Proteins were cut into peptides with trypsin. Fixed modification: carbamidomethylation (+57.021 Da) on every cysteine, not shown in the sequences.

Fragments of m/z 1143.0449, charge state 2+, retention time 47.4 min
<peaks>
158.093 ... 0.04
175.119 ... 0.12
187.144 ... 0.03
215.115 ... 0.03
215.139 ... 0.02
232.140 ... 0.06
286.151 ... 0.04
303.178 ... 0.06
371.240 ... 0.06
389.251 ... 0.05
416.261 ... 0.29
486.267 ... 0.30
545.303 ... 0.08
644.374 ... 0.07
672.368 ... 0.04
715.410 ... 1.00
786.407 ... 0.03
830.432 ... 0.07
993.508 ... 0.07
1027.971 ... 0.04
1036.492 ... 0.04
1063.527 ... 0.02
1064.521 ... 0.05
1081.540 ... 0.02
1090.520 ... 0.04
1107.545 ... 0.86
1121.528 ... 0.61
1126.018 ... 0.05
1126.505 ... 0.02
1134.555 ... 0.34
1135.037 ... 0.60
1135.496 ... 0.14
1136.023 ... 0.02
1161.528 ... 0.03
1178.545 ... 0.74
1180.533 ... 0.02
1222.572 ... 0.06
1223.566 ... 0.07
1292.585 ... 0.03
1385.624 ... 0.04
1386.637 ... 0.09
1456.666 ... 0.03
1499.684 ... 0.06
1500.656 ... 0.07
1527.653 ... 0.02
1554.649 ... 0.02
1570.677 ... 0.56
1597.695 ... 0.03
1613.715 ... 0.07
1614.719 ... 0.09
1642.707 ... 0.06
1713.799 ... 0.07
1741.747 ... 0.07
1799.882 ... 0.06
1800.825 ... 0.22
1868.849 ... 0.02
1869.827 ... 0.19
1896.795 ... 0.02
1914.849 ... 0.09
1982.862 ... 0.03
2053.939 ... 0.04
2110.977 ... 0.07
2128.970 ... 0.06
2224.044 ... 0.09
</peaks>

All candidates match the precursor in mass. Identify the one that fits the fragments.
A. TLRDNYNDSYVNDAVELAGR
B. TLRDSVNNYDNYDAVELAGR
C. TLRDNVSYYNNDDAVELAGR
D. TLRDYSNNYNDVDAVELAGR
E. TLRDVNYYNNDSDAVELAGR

(B)

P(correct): 0.99
Explained peaks:
158.093: y1-NH3
175.119: y1
187.144: a2
215.115: y2-NH3
215.139: b2
232.140: y2
286.151: y3-NH3
303.178: y3
371.240: b3
416.261: y4
486.267: b4
545.303: y5
644.374: y6
672.368: b6
715.410: y7
786.407: b7
830.432: y8
993.508: y9
1090.520: y10-NH3
1107.545: y10
1178.545: b10
1222.572: y11
1223.566: y11 isotope
1292.585: b11
1385.624: y12
1499.684: y13
1570.677: b13
1613.715: y14
1614.719: y14 isotope
1869.827: b16
1914.849: y17
2053.939: b18
2110.977: b19